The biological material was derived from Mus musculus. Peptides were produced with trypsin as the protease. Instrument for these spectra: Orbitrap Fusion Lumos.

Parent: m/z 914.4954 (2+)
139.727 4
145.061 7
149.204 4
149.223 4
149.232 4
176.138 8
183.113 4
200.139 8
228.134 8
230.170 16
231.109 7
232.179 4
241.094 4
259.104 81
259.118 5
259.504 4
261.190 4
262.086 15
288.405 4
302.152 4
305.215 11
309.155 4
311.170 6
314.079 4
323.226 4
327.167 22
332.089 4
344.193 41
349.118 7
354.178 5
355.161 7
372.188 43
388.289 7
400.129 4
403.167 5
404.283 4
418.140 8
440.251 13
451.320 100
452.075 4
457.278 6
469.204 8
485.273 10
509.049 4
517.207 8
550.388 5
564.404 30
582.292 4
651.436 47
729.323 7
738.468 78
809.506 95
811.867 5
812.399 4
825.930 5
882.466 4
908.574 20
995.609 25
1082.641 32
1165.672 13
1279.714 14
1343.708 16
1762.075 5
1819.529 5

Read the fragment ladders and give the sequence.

The neutral mass is 1826.976 Da for the 2+ precursor at m/z 914.4954.

y ladder, read from the C-terminal end, beginning with water plus a proton (19.018):
y1 451.320: +432.302 = K(+304.21)
y2 564.404: +113.084 = L/I
y3 651.436: +87.032 = S
y4 738.468: +87.032 = S
y5 809.506: +71.038 = A
y6 908.574: +99.068 = V
y7 995.609: +87.035 = S
y8 1082.641: +87.032 = S
y10 1343.708: +261.067 = possibly M(+15.99) + N
From the last y ion to the whole peptide (MH+): 484.28 = a gap (residues unknown)

Starting from a proton (1.007), the b series reads from the N-terminus:
b2 145.061: +144.054 = possibly G + S
b3 259.104: +114.043 = N
b4 372.188: +113.084 = L/I
b5 485.273: +113.085 = L/I

Together the steps give [144.054]NLL[261.067]SSVASSLK(tmtpro), with each open stretch written as its mass. L stands for leucine or isoleucine, which have the same mass.

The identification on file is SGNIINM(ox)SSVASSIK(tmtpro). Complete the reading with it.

- SG: calculated 144.053, observed 144.054
- NM(ox): calculated 261.078, observed 261.067
Whole peptide: calculated 1826.973 Da, measured 1826.976.

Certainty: very high
Marked peaks:
145.061 → b2
200.139 → int NI-CO
228.134 → int NI
231.109 → a3
241.094 → b3-H2O
259.104 → b3
262.086 → int NM(ox)
305.215 → tag ion
344.193 → a4
349.118 → int NM(ox)S
354.178 → b4-H2O
355.161 → b4-NH3
372.188 → b4
451.320 → y1
457.278 → a5
485.273 → b5
564.404 → y2
582.292 → b6-NH3
651.436 → y3
729.323 → b7-NH3
738.468 → y4
809.506 → y5
908.574 → y6
995.609 → y7
1082.641 → y8
1165.672 → y9-CH4SO
1279.714 → y10-CH4SO
1343.708 → y10